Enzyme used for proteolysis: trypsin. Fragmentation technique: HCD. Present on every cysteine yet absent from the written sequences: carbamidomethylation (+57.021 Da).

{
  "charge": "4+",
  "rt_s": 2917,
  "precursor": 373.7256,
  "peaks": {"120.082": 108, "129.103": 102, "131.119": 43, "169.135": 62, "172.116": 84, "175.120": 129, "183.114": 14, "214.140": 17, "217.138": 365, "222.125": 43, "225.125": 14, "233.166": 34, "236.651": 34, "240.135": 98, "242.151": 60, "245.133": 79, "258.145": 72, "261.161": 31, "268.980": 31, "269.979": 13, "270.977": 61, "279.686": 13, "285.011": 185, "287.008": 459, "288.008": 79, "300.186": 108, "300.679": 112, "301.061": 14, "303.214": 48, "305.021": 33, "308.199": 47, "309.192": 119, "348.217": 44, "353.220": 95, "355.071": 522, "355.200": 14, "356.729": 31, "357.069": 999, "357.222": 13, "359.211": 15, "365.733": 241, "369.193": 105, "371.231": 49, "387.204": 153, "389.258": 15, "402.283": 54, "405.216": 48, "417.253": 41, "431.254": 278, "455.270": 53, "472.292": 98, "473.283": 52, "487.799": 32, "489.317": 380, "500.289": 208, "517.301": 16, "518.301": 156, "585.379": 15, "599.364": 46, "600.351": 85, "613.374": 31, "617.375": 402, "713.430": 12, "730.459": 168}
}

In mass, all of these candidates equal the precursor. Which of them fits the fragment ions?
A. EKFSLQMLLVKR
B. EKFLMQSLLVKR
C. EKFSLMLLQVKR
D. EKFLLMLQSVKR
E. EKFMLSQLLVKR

D, sequence EKFLLMLQSVKR. Matched b and y ion counts: 5 for A, 7 for B, 5 for C, 13 for D and 5 for E.

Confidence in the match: 99%
What each peak is: y5 = 617.375 | y4 = 489.317 | int(LM-28) = 217.138 | y7(2+) = 431.254 | y6(2+) = 365.733 | b4-18 = 500.289 | y6 = 730.459 | b4 = 518.301 | b3-18 = 387.204 | y1 = 175.120 | y5(2+) = 309.192 | y5-17(2+) = 300.679 | y5-18(2+) = 300.186 | imm(F) = 120.082 | y4-17 = 472.292 | b2-18 = 240.135 | y5-17 = 600.351 | int(LM) = 245.133 | b2 = 258.145 | int(LQ) = 242.151 | y3 = 402.283 | y2 = 303.214 | b3 = 405.216 | y5-18 = 599.364 | y4-17(2+) = 236.651 | int(FL-28) = 233.166 | y8(2+) = 487.799 | y6-18(2+) = 356.729 | b5-18 = 613.374 | int(FL) = 261.161 | int(KFL) = 389.258 | y6-17(2+) = 357.222 | y6-17 = 713.430